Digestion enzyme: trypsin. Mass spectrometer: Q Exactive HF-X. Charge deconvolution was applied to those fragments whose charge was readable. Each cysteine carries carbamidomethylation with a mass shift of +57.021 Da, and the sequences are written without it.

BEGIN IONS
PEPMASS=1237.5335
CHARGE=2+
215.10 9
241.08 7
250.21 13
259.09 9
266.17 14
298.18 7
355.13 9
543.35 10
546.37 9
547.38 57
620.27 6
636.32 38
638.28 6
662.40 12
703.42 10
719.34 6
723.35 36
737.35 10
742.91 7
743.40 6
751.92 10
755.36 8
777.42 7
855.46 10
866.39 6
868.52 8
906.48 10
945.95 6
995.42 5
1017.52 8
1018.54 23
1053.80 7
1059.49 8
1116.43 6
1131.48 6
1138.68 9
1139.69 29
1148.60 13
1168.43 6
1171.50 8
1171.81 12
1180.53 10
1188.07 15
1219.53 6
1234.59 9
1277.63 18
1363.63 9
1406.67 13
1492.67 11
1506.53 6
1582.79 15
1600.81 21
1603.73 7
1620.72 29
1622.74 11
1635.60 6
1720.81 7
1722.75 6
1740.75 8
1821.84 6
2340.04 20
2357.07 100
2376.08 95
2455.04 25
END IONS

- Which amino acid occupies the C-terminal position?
  K, lysine.

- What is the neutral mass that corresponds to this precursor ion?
  Evaluating 2 × (m/z − 1.00728) gives 2473.052 Da.

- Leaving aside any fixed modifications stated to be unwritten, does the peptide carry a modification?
  Yes, phosphorylation on S5, a SILAC label on K14 and a SILAC label on K21.

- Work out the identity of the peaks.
  y2 266.17, y6 636.32, y7 723.35, y8 855.46, y9 1018.54, y11 1234.59, y12 1363.63, y13 1492.67, y15 1720.81, y16 1821.84, b2 259.09, y14-H2O 1603.73, y17-H3PO4++ 945.95, y19-H3PO4++ 1059.49, b2-H2O 241.08, b3-H2O 355.13, b7-H3PO4 755.36, b15-H3PO4 1740.75

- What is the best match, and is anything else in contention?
  EENLS[Phospho]TVEEETDYK[Label:2H(4)]SPSADDK[Label:2H(4)], strong, 90%; or EENLST[Phospho]VEEETDYK[Label:2H(4)]SPSADDK[Label:2H(4)], very weak, 10%
Localization is not certain.

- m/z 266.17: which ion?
  Assignment for m/z 266.17: y2, i.e. the last 2 residues (DK), charge 1+.